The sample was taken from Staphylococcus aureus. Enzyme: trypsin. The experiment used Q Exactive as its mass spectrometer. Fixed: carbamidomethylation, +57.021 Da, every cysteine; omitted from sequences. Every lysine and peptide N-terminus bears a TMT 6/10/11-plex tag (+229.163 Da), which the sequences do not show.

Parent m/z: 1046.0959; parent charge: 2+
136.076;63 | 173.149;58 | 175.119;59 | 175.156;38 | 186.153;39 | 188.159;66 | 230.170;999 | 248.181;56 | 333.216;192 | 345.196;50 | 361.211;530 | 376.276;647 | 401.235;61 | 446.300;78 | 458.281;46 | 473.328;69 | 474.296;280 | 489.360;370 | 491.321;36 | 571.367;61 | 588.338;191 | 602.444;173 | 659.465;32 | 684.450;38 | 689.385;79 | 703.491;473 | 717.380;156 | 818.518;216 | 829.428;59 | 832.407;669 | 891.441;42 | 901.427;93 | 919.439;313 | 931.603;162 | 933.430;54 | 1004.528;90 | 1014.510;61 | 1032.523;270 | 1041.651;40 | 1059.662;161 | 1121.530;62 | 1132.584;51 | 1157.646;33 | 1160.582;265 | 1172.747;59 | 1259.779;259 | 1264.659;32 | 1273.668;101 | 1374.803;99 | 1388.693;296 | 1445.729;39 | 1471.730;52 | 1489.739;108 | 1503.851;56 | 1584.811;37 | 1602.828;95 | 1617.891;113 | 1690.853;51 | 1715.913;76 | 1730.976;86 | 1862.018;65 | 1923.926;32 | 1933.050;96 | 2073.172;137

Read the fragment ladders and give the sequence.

The precursor's neutral mass is 2090.177 Da, given m/z 1046.0959 and charge 2+.

y ladder (C-terminus first), start = water + proton (19.018):
y1 376.276: +357.258 = K(+229.16)
y2 489.360: +113.084 = L/I
y3 602.444: +113.084 = L/I
y4 703.491: +101.047 = T
y5 818.518: +115.027 = D
y6 931.603: +113.085 = L/I
y7 1059.662: +128.059 = Q
y8 1172.747: +113.085 = L/I
y9 1259.779: +87.032 = S
y10 1374.803: +115.024 = D
y11 1503.851: +129.048 = E
y12 1617.891: +114.040 = N
y13 1730.976: +113.085 = L/I
The gap from the last y ion to the whole peptide (MH+) is 360.21, which corresponds to M with the terminal +229.16

With a proton (1.007) as the starting point, the b ladder from the N-terminus reads:
b1 361.211: +360.204 = M with the terminal +229.16
b2 474.296: +113.085 = L/I
b3 588.338: +114.042 = N
b4 717.380: +129.042 = E
b5 832.407: +115.027 = D
b6 919.439: +87.032 = S
b7 1032.523: +113.084 = L/I
b8 1160.582: +128.059 = Q
b9 1273.668: +113.086 = L/I
b10 1388.693: +115.025 = D
b11 1489.739: +101.046 = T
b12 1602.828: +113.089 = L/I
b13 1715.913: +113.085 = L/I
Delta mass, final b ion to full peptide (MH+ minus water): 357.26 = K(+229.16)

matched_peptide = MINEDSIQLDTLLK; calculated_mass = 2090.170 Da. These steps cannot tell L from I.

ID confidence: 0.99
Ions assigned: 376.276 -> y1, 489.360 -> y2, 602.444 -> y3, 703.491 -> y4, 818.518 -> y5, 931.603 -> y6, 1059.662 -> y7, 1172.747 -> y8, 1259.779 -> y9, 1374.803 -> y10, 1503.851 -> y11, 1617.891 -> y12, 1730.976 -> y13, 361.211 -> b1, 474.296 -> b2, 588.338 -> b3, 717.380 -> b4, 832.407 -> b5, 919.439 -> b6, 1032.523 -> b7, 1160.582 -> b8, 1273.668 -> b9, 1388.693 -> b10, 1489.739 -> b11, 1602.828 -> b12, 1715.913 -> b13, 1041.651 -> y7-H2O, 901.427 -> b6-H2O, 1014.510 -> b7-H2O, 1471.730 -> b11-H2O, 1584.811 -> b12-H2O, 333.216 -> a1, 446.300 -> a2, 689.385 -> a4, 891.441 -> a6, 1004.528 -> a7, 1132.584 -> a8, 230.170 -> intact tag